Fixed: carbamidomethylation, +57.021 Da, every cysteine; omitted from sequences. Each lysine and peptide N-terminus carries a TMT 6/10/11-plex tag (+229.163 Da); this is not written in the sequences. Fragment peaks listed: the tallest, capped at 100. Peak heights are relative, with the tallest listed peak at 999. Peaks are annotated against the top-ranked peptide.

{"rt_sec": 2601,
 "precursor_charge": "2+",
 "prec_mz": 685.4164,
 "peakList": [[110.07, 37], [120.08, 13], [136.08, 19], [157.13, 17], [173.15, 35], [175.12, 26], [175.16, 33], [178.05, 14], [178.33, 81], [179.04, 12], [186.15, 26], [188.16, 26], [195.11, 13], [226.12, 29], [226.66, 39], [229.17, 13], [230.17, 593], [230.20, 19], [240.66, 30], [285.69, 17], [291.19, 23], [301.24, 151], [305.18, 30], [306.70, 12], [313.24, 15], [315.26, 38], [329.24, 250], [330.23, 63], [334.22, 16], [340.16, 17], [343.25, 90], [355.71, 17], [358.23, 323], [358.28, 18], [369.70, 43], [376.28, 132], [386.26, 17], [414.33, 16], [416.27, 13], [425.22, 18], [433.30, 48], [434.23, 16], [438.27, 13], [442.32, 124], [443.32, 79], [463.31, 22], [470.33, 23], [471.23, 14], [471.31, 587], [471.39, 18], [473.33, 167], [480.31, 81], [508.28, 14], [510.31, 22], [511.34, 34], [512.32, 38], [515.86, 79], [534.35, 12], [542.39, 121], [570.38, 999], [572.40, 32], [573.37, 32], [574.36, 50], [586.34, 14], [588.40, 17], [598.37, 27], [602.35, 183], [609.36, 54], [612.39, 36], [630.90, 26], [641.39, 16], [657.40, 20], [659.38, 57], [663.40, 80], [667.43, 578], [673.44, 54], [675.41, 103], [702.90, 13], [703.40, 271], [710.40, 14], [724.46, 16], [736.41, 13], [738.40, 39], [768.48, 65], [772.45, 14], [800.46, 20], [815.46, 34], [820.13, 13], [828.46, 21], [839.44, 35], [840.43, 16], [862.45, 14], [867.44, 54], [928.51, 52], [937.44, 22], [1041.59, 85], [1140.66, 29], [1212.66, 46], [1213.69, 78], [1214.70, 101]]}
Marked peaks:
376.28  y1 +K
473.33  y2 +P
570.38  y3 +P
667.43  y4 +P
334.22  y4^2+
768.48  y5 +T
928.51  y6 +C
1041.59  y7 +L
329.24  b1 +V
442.32  b2 +L
602.35  b3 +C
703.40  b4 +T
800.46  b5 +P
301.24  a1
414.33  a2
574.36  a3
675.41  a4
195.11  int. PP
230.17  cleaved tag
Peptide call: VLCTPPPK (prob. 0.99)
Mods: only the fixed ones
Formula: C57[13C]8H110N12[15N]2O15S
Calculated monoisotopic mass: 1368.8205 Da
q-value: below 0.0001
Protein: Membrane cofactor protein (CD46, P15529)
Residues: 160-167
Organism: Homo sapiens
Observed mass: 1368.818 Da

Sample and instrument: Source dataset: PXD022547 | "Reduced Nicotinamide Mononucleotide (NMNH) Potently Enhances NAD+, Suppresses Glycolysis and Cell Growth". The sample material stems from Homo sapiens. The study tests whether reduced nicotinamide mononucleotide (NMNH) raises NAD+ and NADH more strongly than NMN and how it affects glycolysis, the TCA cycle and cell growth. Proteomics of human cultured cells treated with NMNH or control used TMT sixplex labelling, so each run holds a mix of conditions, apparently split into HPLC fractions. The sample: material: cultured cells. Proteins were digested with trypsin. The mass spectrometer used was Orbitrap Fusion Lumos, with HCD as the fragmentation method.